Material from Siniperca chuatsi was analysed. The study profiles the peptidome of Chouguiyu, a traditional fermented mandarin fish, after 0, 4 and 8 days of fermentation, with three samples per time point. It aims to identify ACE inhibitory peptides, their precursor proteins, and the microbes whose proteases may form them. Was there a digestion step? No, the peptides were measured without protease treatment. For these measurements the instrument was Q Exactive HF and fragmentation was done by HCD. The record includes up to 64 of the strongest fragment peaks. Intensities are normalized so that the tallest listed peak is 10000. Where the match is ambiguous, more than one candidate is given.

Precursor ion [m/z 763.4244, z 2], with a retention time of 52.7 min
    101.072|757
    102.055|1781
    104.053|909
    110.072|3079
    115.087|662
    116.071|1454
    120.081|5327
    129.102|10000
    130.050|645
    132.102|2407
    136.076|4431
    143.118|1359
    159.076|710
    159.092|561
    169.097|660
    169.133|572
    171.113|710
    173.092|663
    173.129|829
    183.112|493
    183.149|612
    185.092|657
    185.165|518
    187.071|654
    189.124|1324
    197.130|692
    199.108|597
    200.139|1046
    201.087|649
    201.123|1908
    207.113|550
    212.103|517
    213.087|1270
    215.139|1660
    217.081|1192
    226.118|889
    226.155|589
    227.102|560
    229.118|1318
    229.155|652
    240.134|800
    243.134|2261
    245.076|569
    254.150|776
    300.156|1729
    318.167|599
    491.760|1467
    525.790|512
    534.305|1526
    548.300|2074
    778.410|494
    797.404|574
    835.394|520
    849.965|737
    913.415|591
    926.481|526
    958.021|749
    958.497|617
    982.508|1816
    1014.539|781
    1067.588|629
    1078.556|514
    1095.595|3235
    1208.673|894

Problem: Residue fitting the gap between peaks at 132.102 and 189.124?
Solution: Gap: 57.022 | Match: glycine (G) | Residue mass: 57.021

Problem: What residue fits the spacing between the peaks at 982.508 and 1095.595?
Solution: The residue mass of leucine or isoleucine (L/I) is 113.084, which matches the gap of 113.087.

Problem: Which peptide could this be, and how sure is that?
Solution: AKVIHDNFGIIEGL (98%)

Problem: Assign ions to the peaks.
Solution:
mz,ion
102.055,imm. E
110.072,imm. H
120.081,imm. F
132.102,y1+
171.113,y2-H2O+
183.112,b2-NH3+
189.124,y2+
200.139,b2+
300.156,y3-H2O+
318.167,y3+
491.760,b9++
548.300,b10++
982.508,b9+
1095.595,b10+
1208.673,b11+